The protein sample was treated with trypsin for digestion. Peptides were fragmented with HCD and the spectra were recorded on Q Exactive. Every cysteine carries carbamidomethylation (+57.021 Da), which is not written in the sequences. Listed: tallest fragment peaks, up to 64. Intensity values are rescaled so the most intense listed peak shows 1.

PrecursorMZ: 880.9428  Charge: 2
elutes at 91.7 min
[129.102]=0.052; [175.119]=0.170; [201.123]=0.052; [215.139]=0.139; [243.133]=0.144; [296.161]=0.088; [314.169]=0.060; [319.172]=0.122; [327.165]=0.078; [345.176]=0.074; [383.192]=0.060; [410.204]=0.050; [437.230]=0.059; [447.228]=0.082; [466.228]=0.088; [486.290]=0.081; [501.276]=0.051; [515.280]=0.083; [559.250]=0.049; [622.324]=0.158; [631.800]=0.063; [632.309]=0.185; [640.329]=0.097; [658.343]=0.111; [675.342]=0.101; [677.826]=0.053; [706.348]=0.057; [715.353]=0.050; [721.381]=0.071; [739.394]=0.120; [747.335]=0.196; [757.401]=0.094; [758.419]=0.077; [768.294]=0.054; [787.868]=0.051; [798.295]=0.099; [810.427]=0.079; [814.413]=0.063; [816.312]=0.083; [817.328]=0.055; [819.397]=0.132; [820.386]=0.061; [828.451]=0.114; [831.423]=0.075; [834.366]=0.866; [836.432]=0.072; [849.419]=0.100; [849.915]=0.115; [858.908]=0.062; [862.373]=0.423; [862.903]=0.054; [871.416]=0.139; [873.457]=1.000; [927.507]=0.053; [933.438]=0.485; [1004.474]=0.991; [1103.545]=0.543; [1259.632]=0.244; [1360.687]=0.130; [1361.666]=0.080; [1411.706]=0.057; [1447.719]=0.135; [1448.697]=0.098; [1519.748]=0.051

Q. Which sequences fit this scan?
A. ELASTK(+27.99)VAVSDNAQGSR (90%)

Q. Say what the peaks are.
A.
mz,ion
1004.474,y10+
834.366,y8+
1103.545,y11+
933.438,y9+
1259.632,y12+
747.335,y7+
632.309,y6+
175.119,y1+
622.324,b12++
243.133,b2+
215.139,a2+
1447.719,y14+
1360.687,y13+
319.172,y3+
739.394,b7-H2O+
828.451,b8+
658.343,b6+
640.329,b6-H2O+
757.401,b7+
296.161,b3-H2O+
447.228,y4+
810.427,b8-H2O+
327.165,STK(+27.99)-H2O internal
345.176,STK(+27.99) internal
314.169,b3+
383.192,b4-H2O+
817.328,y8-NH3+
927.507,b9+
715.353,y14-H2O++